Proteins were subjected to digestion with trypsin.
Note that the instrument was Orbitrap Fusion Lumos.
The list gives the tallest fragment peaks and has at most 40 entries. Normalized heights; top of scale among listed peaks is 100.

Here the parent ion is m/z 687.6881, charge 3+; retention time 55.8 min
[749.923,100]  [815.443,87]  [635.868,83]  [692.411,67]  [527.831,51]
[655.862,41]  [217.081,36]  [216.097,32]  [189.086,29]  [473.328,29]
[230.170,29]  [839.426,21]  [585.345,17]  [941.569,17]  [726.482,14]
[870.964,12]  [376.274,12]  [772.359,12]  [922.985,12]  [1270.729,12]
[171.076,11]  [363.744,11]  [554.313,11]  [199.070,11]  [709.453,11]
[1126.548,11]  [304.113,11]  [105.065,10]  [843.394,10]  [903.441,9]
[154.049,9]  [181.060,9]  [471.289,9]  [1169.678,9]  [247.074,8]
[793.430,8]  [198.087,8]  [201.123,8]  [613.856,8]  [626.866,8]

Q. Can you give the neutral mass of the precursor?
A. 2060.042 Da, the result of (m/z minus 1.00728) times 3.

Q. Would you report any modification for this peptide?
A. Yes, list a TMT 6/10/11-plex tag on K16.

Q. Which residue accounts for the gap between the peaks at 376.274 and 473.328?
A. Spacing 97.054 -> proline (P), residue mass 97.053.

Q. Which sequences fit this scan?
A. {"SESQMDITDINTPRPK(+229.16)": 0.99}

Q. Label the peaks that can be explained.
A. 189.09 [a2] | 198.09 [int(SQ-H2O)] | 199.07 [b2-H2O] | 216.10 [int(SQ)] | 217.08 [b2] | 230.17 [whole tag] | 247.07 [int(MD)] | 304.11 [b3] | 363.74 [y4++] | 376.27 [y1] | 471.29 [y6++] | 473.33 [y2] | 527.83 [y7++] | 585.35 [y8++] | 626.87 [y9-H2O++] | 635.87 [y9++] | 692.41 [y10++] | 709.45 [y4-NH3] | 726.48 [y4] | 749.92 [y11++] | 815.44 [y12++] | 843.39 [b15++] | 870.96 [y13-NH3++] | 922.99 [y14++] | 941.57 [y6] | 1169.68 [y8] | 1270.73 [y9]

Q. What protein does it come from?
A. Neprilysin (MME, A0ABI7WS94), residues 4 to 19.